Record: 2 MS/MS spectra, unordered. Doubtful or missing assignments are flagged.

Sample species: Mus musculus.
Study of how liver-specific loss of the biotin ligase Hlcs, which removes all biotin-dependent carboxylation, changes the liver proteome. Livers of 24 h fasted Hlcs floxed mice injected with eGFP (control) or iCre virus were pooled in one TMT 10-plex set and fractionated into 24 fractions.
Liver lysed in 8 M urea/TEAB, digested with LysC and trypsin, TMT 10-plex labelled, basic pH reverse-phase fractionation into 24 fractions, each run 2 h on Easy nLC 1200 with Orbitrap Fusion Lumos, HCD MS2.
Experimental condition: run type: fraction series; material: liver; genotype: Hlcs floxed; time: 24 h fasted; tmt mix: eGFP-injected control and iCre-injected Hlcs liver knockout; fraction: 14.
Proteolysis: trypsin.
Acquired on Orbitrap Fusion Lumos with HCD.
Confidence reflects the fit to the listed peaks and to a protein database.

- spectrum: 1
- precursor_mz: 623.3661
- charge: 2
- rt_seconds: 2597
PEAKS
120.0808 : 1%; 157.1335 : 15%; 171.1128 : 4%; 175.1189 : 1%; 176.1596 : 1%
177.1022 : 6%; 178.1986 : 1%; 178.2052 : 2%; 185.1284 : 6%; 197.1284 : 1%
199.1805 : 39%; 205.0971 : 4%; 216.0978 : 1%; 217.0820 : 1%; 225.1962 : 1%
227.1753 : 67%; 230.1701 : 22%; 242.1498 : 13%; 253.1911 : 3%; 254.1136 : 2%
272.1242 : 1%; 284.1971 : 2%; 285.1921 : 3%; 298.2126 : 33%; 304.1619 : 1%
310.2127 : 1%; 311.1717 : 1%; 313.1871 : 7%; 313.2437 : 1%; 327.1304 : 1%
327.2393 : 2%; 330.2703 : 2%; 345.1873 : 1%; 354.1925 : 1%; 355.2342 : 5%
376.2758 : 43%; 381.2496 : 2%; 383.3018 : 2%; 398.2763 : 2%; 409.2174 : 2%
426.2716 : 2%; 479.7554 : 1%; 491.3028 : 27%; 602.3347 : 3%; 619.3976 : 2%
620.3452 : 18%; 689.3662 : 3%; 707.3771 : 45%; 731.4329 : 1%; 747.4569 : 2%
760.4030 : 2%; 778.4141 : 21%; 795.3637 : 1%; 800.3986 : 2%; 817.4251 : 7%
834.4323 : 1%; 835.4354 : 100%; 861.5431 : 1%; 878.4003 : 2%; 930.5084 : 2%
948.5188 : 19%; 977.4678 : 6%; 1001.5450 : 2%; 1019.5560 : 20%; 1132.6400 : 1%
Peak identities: 376.2758 = y_1, 491.3028 = y_2, 620.3452 = y_3, 948.5188 = y_7, 1132.6400 = y_9, 185.1284 = b_2, 298.2126 = b_3, 355.2342 = b_4, 602.3347 = y_3-H2O, 930.5084 = y_7-H2O, 157.1335 = a_2, 327.2393 = a_4, 242.1498 = internal ALG, 230.1701 = whole tag
Best match: LALGGLTEDK(+229.16)
Estimated probability: 70%
Also possible: LALGLGTEDK(+229.16) (30%)

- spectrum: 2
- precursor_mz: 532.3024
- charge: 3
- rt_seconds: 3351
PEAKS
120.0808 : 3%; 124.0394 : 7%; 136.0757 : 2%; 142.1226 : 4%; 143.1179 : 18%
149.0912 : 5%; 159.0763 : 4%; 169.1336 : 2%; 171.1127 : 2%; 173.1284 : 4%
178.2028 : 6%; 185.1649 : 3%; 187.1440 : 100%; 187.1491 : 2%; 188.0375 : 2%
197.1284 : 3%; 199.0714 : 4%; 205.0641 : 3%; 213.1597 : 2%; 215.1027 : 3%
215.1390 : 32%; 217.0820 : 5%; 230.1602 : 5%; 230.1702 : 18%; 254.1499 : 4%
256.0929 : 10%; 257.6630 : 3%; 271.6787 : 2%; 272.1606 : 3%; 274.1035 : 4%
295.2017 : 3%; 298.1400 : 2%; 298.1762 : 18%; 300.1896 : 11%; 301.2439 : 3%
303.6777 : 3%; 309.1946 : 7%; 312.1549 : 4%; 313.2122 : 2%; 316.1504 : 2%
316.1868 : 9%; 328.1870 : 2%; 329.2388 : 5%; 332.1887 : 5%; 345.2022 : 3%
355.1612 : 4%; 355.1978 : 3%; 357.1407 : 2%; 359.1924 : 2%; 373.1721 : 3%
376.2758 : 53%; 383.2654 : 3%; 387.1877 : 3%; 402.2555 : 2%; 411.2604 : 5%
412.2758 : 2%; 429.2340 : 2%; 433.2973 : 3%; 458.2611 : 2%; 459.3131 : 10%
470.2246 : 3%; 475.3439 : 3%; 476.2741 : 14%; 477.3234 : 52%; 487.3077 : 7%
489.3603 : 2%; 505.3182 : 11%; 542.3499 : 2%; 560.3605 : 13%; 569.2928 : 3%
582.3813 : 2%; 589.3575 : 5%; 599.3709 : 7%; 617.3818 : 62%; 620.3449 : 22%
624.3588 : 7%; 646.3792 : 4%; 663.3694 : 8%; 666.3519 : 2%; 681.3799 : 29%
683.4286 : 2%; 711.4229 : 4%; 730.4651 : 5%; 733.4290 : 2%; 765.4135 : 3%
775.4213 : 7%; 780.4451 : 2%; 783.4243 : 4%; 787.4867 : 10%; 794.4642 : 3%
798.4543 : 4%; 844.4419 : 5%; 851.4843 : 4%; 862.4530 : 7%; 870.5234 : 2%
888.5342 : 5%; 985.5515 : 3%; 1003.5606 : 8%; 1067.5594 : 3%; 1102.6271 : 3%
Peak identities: 376.2758 = y_1, 477.3234 = y_2, 624.3588 = y_3, 681.3799 = y_4, 794.4642 = y_5, 851.4843 = y_6, 1067.5594 = y_8, 215.1390 = b_2, 316.1868 = b_3, 459.3131 = y_2-H2O, 230.1602 = y_2-H2O^2, 560.3605 = y_3-CH4SO, 303.6777 = y_3-H2O^2, 617.3818 = y_4-CH4SO, 663.3694 = y_4-H2O, 332.1887 = y_4-H2O^2, 730.4651 = y_5-CH4SO, 787.4867 = y_6-CH4SO, 888.5342 = y_7-CH4SO, 1003.5606 = y_8-CH4SO, 1102.6271 = y_9-CH4SO, 197.1284 = b_2-H2O, 298.1762 = b_3-H2O, 411.2604 = b_4-H2O, 783.4243 = b_8-H2O, 187.1440 = a_2, 143.1179 = internal GI-CO, 159.0763 = internal TG, 171.1127 = internal GI, 185.1649 = internal IV-CO, 199.0714 = internal DT-H2O, 205.0641 = internal GM(+15.99), 213.1597 = internal IV, 215.1027 = internal VD, 217.0820 = internal DT, 254.1499 = internal TGI-H2O, 256.0929 = internal DTG-H2O, 272.1606 = internal TGI, 274.1035 = internal DTG, 298.1400 = internal VDT-H2O, 316.1504 = internal VDT, 328.1870 = internal IVD, 373.1721 = internal VDTG, 387.1877 = internal DTGI, 429.2340 = internal TIVD, 230.1702 = whole tag
Best match: TLTIVDTGIGM(+15.99)TK(+229.16)
Estimated probability: 50%
Also possible: TLTLVDTGIGM(+15.99)TK(+229.16) (50%)